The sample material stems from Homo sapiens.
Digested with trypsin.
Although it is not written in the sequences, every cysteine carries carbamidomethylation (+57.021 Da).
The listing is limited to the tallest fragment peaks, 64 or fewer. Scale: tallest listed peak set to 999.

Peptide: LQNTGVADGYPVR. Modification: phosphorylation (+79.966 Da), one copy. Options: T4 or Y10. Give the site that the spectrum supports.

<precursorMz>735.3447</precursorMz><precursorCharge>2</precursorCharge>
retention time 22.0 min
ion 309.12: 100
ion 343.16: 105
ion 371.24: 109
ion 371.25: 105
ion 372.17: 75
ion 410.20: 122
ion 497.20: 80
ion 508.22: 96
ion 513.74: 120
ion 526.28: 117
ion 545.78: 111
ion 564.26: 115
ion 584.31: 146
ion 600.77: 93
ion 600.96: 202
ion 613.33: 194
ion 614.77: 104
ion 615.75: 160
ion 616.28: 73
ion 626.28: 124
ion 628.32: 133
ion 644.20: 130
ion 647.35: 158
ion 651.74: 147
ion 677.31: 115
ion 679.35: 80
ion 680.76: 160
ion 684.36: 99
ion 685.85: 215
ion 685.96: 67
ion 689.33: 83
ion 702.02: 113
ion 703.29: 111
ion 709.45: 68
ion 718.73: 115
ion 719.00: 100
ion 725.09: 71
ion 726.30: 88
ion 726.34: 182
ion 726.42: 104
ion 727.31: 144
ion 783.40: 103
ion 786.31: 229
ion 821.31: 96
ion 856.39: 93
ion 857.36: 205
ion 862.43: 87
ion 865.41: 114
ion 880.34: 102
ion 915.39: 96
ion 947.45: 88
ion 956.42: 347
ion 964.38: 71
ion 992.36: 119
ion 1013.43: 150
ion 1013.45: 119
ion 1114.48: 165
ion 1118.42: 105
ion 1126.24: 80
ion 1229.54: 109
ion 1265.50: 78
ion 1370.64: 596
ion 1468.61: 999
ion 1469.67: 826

The answer is Y10, corresponding to LQNTGVADGY[+79.9663]PVR. Take y6 at 786.31, y7 at 857.36 and y8 at 956.42: this evidence fits Y10 and not T4.

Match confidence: very strong, 99%
Peak assignments: 371.24 [y3], 786.31 [y6], 857.36 [y7], 956.42 [y8], 1013.45 [y9], 1114.48 [y10], 614.77 [y11++], 613.33 [b6], 684.36 [b7], 726.34 [prec-H2O++], 1469.67 [prec]